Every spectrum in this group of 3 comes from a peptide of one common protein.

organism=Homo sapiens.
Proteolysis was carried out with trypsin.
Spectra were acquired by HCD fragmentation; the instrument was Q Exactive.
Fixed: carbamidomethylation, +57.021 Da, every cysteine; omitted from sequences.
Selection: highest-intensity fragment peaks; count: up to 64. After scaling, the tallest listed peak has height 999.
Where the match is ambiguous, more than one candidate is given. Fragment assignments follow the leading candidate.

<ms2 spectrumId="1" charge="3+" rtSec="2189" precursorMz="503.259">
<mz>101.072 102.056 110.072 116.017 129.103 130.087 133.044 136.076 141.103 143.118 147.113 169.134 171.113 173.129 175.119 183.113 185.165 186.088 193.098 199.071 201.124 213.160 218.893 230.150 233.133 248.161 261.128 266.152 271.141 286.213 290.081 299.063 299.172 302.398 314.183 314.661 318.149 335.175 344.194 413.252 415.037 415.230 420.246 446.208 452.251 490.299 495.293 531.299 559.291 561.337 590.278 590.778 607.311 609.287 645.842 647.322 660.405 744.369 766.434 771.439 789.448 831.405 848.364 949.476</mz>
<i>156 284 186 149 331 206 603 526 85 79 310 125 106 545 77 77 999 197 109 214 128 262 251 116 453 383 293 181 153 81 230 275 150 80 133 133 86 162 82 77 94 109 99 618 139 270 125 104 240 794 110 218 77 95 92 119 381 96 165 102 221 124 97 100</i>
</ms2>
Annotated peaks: 101.072 (imm(Q)), 102.056 (imm(E)), 129.103 (y1-H2O), 130.087 (y1-NH3), 133.044 (imm(C(cam))), 147.113 (y1), 230.150 (y2-H2O), 233.133 (a2), 248.161 (y2), 261.128 (b2), 299.172 (internal IGQ), 318.149 (b3), 413.252 (internal VAK[+114.0429]), 415.230 (internal AK[+114.0429]T), 446.208 (b4), 490.299 (y3), 495.293 (b5-CH4SO), 531.299 (a5), 559.291 (b5), 561.337 (y4), 660.405 (y5), 771.439 (y6-H2O), 789.448 (y6), 848.364 (b7), 949.476 (y7)
Possible identities: {"M[+15.9949]IGQICEVAK[+114.0429]TK": "99%"}

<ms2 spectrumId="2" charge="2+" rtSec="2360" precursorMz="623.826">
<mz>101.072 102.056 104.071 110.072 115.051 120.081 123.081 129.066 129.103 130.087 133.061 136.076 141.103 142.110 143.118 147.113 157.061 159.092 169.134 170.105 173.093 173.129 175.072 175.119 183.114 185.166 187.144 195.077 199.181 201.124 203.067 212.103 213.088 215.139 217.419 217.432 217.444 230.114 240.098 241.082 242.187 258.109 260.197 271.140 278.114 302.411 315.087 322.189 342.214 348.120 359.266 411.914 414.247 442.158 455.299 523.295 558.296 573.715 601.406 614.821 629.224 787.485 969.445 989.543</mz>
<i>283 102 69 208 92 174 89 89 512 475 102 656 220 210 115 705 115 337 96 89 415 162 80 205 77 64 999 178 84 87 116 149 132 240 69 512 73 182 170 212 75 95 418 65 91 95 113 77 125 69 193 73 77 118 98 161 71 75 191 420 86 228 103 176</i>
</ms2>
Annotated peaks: 101.072 (a1), 102.056 (imm(E)), 129.103 (y1-H2O), 130.087 (y1-NH3), 147.113 (y1), 159.092 (imm(W)), 230.114 (a2), 240.098 (b2-H2O), 241.082 (b2-NH3), 242.187 (y2-H2O), 258.109 (b2), 260.197 (y2), 359.266 (y3), 442.158 (b4-H2O), 455.299 (internal K[+114.0429]VL), 601.406 (y4), 614.821 (parent-H2O^2+), 629.224 (b5-NH3), 787.485 (y5), 969.445 (b7-H2O), 989.543 (y7)
Possible identities: {"QESDWK[+114.0429]VLK": "99%"}

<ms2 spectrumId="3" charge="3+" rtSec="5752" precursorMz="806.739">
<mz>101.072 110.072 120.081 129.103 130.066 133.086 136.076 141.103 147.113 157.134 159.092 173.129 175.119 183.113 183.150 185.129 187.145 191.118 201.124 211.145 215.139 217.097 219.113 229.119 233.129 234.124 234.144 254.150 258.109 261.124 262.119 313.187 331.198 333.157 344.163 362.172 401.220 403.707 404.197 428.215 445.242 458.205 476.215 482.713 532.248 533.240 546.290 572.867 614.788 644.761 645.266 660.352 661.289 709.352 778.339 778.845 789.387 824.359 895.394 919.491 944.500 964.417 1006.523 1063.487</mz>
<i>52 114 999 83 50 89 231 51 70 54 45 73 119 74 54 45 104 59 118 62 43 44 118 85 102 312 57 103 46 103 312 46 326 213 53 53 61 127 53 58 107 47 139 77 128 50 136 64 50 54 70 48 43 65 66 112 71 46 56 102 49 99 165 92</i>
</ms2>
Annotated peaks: 101.072 (imm(Q)), 120.081 (imm(F)), 129.103 (y1-H2O), 136.076 (imm(Y)), 147.113 (y1), 157.134 (internal AI-CO), 173.129 (internal IS-CO), 183.113 (internal IS-H2O), 183.150 (internal LP-CO), 185.129 (internal AI), 191.118 (internal FA-CO), 201.124 (internal IS), 211.145 (internal LP), 219.113 (internal FA), 233.129 (internal PY-CO), 234.124 (a2), 234.144 (y2), 258.109 (internal EQ), 261.124 (internal PY), 262.119 (b2), 313.187 (y3-H2O), 331.198 (y3), 333.157 (b3), 344.163 (internal PYT-H2O), 362.172 (internal PYT), 403.707 (y7^2+), 404.197 (b4), 428.215 (y4-NH3), 445.242 (y4), 476.215 (internal PYTN), 533.240 (b5), 546.290 (y5), 660.352 (y12-H2O^2+), 661.289 (b6), 709.352 (y6), 789.387 (y7-NH3), 824.359 (b7), 895.394 (b8), 919.491 (y8), 964.417 (b9-H2O), 1006.523 (y9), 1063.487 (b10-H2O)
Possible identities: {"NFAAEQYASVFAISLPYTNPSK": "99%"}

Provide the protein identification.
Tuberin (TSC2, P49815).